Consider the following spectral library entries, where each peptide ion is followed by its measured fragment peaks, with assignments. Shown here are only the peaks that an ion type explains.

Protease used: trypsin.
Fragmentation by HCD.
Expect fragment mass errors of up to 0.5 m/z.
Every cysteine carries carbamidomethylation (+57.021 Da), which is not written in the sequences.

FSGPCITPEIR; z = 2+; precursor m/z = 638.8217
[1130.47, 0.033] "y10 13C"
[1129.50, 0.070] "y10"
[1043.47, 0.091] "y9 13C"
[1042.48, 0.286] "y9"
[986.41, 0.062] "y8 13C"
[985.48, 0.198] "y8"
[888.45, 0.637] "y7"
[871.38, 0.042] "y7-NH3"
[728.35, 0.648] "y6"
[616.25, 0.212] "y5 13C"
[615.32, 1.000] "y5"
[598.30, 0.037] "y5-NH3"
[515.21, 0.119] "y4 13C"
[514.27, 0.614] "y4"
[498.17, 0.035] "y4-NH3 13C"
[497.18, 0.129] "y4-NH3"
[493.21, 0.240] "y8++"
[417.14, 0.050] "y3"
[400.14, 0.054] "y3-NH3"
[371.13, 0.086] "b4-H2O"
[288.15, 0.400] "y2"
[274.08, 0.071] "b3-H2O"
[235.09, 0.036] "b2"
[217.09, 0.107] "b2-H2O"
[207.07, 0.111] "a2"
[175.08, 0.178] "y1"
Reliability: very strong